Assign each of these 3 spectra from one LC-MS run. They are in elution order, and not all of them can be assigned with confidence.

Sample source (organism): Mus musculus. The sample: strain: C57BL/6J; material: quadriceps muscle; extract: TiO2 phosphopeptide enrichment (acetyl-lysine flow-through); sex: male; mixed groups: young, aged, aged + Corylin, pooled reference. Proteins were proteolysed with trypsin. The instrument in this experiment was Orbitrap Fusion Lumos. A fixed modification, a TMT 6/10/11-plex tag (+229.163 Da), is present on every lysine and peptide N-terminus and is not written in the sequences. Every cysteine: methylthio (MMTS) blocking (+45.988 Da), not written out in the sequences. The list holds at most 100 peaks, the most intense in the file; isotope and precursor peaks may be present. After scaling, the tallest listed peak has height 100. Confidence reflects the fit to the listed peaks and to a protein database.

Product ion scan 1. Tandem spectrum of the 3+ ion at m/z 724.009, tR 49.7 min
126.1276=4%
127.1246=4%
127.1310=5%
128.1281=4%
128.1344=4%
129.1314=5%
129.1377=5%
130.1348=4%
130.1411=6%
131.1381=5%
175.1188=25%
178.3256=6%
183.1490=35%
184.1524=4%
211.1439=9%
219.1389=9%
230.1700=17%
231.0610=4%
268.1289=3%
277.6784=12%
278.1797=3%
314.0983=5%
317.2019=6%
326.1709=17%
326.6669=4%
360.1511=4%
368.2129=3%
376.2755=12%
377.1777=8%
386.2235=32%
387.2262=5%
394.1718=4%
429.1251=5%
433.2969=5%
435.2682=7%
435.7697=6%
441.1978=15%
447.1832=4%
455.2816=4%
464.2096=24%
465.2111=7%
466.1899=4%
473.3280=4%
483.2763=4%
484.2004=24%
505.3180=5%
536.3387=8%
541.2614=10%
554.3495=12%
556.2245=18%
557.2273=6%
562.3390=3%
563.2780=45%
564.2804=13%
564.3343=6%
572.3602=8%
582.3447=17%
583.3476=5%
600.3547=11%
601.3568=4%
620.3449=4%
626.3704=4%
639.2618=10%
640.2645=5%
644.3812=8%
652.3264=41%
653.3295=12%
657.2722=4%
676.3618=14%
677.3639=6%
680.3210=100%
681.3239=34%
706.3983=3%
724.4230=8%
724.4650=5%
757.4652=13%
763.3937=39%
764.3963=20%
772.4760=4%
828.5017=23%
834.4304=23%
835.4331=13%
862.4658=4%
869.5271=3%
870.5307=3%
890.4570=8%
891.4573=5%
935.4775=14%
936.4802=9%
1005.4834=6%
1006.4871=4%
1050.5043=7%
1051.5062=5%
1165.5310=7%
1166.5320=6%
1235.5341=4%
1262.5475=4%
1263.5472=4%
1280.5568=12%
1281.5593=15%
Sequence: SS(ph)PVPIDDDTASIVSSDR
Conf.: 99%
Mods: phosphorylation on S2; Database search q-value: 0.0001; Source protein: Leucine-rich repeat flightless-interacting protein 2 (Lrrfip2, A0A668KLE1); Residues: 236-253; Observed mass: 2169.005 Da; Order not fixed by the main ion series: P3-V4, P5-I6, S16-D17
Fragment annotation: reporter ion at 126.1276, reporter ion at 127.1246, reporter ion at 127.1310, reporter ion at 128.1281, reporter ion at 128.1344, reporter ion at 129.1314, reporter ion at 129.1377, reporter ion at 130.1348, reporter ion at 130.1411, reporter ion at 131.1381, y1 at 175.1188, int. PI-28 at 183.1490, int. PI-28 M+1 at 184.1524, int. PI at 211.1439, cleaved tag at 230.1700, int. DD at 231.0610, b1 at 317.2019, int. PID at 326.1709, y3-17 at 360.1511, y3 at 377.1777, b2-98 at 386.2235, int. SIVS at 387.2262, int. PIDD at 441.1978, y4-17 at 447.1832, y4 at 464.2096, y4 M+1 at 465.2111, b2-18 at 466.1899, b3-98 at 483.2763, b2 at 484.2004, int. PIDDD at 556.2245, int. PIDDD M+1 at 557.2273, y5 at 563.2780, y5 M+1 at 564.2804, b4-98 at 582.3447, b4-98 M+1 at 583.3476, a4 at 652.3264, a4 M+1 at 653.3295, int. PIDDDT at 657.2722, y6 at 676.3618, y6 M+1 at 677.3639, b4 at 680.3210, b4 M+1 at 681.3239, y7 at 763.3937, y7 M+1 at 764.3963, y8 at 834.4304, y8 M+1 at 835.4331, a6 at 862.4658, b6 at 890.4570, b6 M+1 at 891.4573, y9 at 935.4775, y9 M+1 at 936.4802, b7 at 1005.4834, b7 M+1 at 1006.4871, y10 at 1050.5043, y10 M+1 at 1051.5062, y11 at 1165.5310, y11 M+1 at 1166.5320, b9 at 1235.5341, y12-18 at 1262.5475, y12-18 M+1 at 1263.5472, y12 at 1280.5568, y12 M+1 at 1281.5593

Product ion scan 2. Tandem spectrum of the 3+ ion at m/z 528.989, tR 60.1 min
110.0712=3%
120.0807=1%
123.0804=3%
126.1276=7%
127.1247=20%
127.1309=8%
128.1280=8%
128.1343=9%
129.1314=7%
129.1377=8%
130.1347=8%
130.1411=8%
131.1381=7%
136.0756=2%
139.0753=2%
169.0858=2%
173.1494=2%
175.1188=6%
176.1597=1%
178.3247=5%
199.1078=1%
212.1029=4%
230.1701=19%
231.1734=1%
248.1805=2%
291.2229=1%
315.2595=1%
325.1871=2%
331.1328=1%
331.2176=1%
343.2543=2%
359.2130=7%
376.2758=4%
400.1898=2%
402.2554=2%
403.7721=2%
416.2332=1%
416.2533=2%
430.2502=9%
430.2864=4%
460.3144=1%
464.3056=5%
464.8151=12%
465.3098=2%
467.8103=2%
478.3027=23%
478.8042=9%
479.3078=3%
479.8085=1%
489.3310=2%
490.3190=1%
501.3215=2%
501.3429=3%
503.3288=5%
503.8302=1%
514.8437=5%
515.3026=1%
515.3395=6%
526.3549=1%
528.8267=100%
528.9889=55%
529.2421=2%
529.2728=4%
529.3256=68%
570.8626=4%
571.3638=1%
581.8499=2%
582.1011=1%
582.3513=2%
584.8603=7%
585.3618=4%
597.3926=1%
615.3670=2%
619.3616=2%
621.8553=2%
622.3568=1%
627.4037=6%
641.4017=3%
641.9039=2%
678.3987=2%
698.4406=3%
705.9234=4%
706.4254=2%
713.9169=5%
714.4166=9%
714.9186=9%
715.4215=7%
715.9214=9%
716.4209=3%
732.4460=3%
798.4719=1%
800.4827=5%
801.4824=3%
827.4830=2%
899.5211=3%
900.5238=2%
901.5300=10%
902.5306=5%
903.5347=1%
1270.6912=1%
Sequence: LKFSAYLER
Conf.: 90%
Mods: only the fixed ones; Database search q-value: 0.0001; Source protein: Glycogen phosphorylase, muscle form (Pygm, Q9WUB3); Residues: 544-552; Observed mass: 1583.945 Da; Order not fixed by the main ion series: K2-S4
Fragment annotation: immonium F at 120.0807, reporter ion at 126.1276, reporter ion at 127.1247, reporter ion at 127.1309, reporter ion at 128.1280, reporter ion at 128.1343, reporter ion at 129.1314, reporter ion at 129.1377, reporter ion at 130.1347, reporter ion at 130.1411, reporter ion at 131.1381, immonium Y at 136.0756, y1 at 175.1188, cleaved tag at 230.1701, cleaved tag M+1 at 231.1734, a1 at 315.2595, b1 at 343.2543, b4^2 at 467.8103, b5^2 at 503.3288, b5^2 M+1 at 503.8302, precursor^3 at 528.9889, precursor^3 M+1 at 529.3256, b6^2 at 584.8603, b6^2 M+1 at 585.3618, y8^2 at 621.8553, y8^2 M+1 at 622.3568, b7^2 at 641.4017, b7^2 M+1 at 641.9039, b8^2 at 705.9234, b8^2 M+1 at 706.4254

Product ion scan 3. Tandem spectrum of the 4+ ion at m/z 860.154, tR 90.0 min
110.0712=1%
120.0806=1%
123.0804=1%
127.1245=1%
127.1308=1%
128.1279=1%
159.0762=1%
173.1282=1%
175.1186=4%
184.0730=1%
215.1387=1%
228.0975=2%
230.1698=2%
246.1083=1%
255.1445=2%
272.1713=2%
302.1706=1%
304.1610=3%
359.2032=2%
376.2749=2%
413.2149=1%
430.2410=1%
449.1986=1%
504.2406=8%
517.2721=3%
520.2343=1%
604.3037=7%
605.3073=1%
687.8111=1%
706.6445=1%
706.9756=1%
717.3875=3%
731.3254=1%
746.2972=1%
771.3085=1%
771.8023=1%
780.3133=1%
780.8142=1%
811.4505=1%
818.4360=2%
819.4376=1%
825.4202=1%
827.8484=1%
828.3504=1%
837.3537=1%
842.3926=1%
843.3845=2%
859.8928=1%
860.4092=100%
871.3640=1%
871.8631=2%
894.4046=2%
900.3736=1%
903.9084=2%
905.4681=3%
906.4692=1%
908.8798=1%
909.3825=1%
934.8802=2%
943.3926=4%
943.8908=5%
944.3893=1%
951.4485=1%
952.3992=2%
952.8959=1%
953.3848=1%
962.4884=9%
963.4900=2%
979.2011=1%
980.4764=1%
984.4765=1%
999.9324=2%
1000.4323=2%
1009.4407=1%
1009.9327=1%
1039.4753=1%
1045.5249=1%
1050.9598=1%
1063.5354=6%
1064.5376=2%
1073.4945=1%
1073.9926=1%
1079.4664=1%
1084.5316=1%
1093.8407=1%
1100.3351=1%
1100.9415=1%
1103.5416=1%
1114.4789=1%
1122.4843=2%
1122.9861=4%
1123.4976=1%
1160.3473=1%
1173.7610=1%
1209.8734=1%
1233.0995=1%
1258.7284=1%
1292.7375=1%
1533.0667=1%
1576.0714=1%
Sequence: SS(ph)FDSSTAENHSLSGSLTGSLTGSTLSSASPR
Conf.: 65%
Runners-up: S(ph)SFDSSTAENHSLSGSLTGSLTGSTLSSASPR (30%)
Source protein: 5'-AMP-activated protein kinase catalytic subunit alpha-2 (Prkaa2, Q8BRK8); Residues: 500-531; Observed mass: 3436.587 Da
Fragment annotation under the best match: immonium H at 110.0712, immonium F at 120.0806, reporter ion at 127.1245, reporter ion at 127.1308, reporter ion at 128.1279, int. TG at 159.0762, y1 at 175.1186, int. LT at 215.1387, int. TGS-18 at 228.0975, cleaved tag at 230.1698, int. TGS at 246.1083, y2-17 at 255.1445, y2 at 272.1713, int. SLT at 302.1706, y3 at 359.2032, y4-17 at 413.2149, y4 at 430.2410, y5 at 517.2721, y6 at 604.3037, y6 M+1 at 605.3073, b11-98^2 at 687.8111, y7 at 717.3875, b12-98^2 at 731.3254, b4 at 746.2972, b12-18^2 at 771.3085, b12-17^2 at 771.8023, b12^2 at 780.3133, b12^2 M+1 at 780.8142, y8 at 818.4360, y8 M+1 at 819.4376, b13-18^2 at 827.8484, b13-18^2 M+1 at 828.3504, b14-18^2 at 871.3640, b14-17^2 at 871.8631, b15-17^2 at 900.3736, y9 at 905.4681, y9 M+1 at 906.4692, b15^2 at 908.8798, b15^2 M+1 at 909.3825, b16-18^2 at 943.3926, b16-17^2 at 943.8908, b16-17^2 M+1 at 944.3893, b16^2 at 952.3992, b16^2 M+1 at 952.8959, y10 at 962.4884, y10 M+1 at 963.4900, b17-18^2 at 999.9324, b17-18^2 M+1 at 1000.4323, y11-18 at 1045.5249, b18-17^2 at 1050.9598, y11 at 1063.5354, y11 M+1 at 1064.5376, b19-17^2 at 1079.4664, b20-18^2 at 1122.4843, b20-17^2 at 1122.9861, b20-17^2 M+1 at 1123.4976